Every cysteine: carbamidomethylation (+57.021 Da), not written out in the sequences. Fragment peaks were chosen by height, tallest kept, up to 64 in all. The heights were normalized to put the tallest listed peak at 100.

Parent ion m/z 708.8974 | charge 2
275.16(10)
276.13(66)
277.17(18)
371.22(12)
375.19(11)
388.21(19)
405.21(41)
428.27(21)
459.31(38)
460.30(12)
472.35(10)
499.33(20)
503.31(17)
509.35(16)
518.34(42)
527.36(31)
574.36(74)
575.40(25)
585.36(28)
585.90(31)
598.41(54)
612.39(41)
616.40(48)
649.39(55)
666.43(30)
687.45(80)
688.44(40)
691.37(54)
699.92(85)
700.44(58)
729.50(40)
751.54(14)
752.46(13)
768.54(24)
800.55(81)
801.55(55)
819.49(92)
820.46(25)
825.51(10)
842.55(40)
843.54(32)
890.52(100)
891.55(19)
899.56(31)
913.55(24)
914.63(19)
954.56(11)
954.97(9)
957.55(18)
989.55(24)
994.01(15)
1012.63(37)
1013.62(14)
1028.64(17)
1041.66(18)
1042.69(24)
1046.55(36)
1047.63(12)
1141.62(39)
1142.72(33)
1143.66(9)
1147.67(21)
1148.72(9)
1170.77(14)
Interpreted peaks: 1042.69 (y9); 375.19 (b3); 503.31 (b4); 616.40 (b5); 729.50 (b6); 598.41 (b5-H2O); 913.55 (b8-NH3); 276.13 (y2 or b2); 1141.62 (y10 or b10); 699.92 (parent-H2O(2+))
Matches:
#1 FQVKLISNNPEK, 98%
Chemical formula: C64H105N17O19 | Theoretical neutral mass: 1415.7773 Da | Share of listed intensity explained: 20% | Backbone bonds with an ion: 4 of 11 | Neutral mass: 1415.780 Da | Stretches of unproven order: F1-V3, S7-K12

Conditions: Proteolytic enzyme: trypsin. Run on LTQ Orbitrap Elite. Fragments were measured at unit resolution, so match them within 0.5 m/z.